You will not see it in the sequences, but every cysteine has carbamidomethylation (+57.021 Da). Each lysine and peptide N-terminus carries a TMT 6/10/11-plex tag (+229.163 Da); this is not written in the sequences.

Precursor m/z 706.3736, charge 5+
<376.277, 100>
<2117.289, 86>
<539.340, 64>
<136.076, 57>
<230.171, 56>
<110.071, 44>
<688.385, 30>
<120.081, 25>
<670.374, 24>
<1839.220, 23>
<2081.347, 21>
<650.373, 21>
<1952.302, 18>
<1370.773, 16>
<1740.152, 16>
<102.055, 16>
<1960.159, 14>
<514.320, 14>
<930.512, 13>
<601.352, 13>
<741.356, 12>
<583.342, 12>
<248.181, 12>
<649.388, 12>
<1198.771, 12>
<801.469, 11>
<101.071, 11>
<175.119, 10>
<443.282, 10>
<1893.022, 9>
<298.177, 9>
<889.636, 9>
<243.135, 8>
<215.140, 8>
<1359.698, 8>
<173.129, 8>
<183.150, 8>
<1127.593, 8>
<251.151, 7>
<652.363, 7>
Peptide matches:
#1 VGGASSLENTVDLHISNSHPLSLTSDQYK (90%)
Modified residues: only the fixed ones; Chemical formula: C147[13C]8H249N39[15N]2O52; Monoisotopic mass: 3526.8309 Da; Mass error: +0.2 ppm; Backbone bonds with an ion: 9 of 28; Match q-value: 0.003; Protein: Interferon regulatory factor 3 (IRF3, Q14653); Observed mass: 3526.832 Da; Order not shown by the fragments: V1-G3, N9-D12, L13-Q27
Fragment ions:
* 376.277 = y1 +K
* 539.340 = y2 +Y
* 443.282 = b3 +VGG
* 514.320 = b4 +A
* 601.352 = b5 +S
* 688.385 = b6 +S
* 801.469 = b7 +L
* 930.512 = b8 +E
* 1359.698 = b12
* 649.388 = y3-H2O
* 650.373 = y3-NH3
* 583.342 = b5-H2O
* 670.374 = b6-H2O
* 1127.593 = b10-H2O
* 215.140 = int. LT
* 243.135 = int. LE
* 251.151 = int. LH
* 298.177 = int. PLS
* 101.071 = immonium Q
* 102.055 = immonium E
* 110.071 = immonium H
* 136.076 = immonium Y
* 230.171 = intact tag

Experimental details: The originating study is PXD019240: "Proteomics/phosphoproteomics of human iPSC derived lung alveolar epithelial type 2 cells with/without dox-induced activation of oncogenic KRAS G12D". Source species: Homo sapiens. Sample details: strain: iPSC line with NKX2-1 GFP and SFTPC tdTomato reporters; material: iPSC-derived alveolar epithelial type 2 cells; genotype: doxycycline-inducible KRAS G12D in AAVS1; extract: whole proteome; tmt mix: doxycycline vs vehicle. Enzyme: trypsin. The peptides were measured on Q Exactive HF-X. Where isotope peaks gave a fragment's charge, it was converted to its singly charged m/z.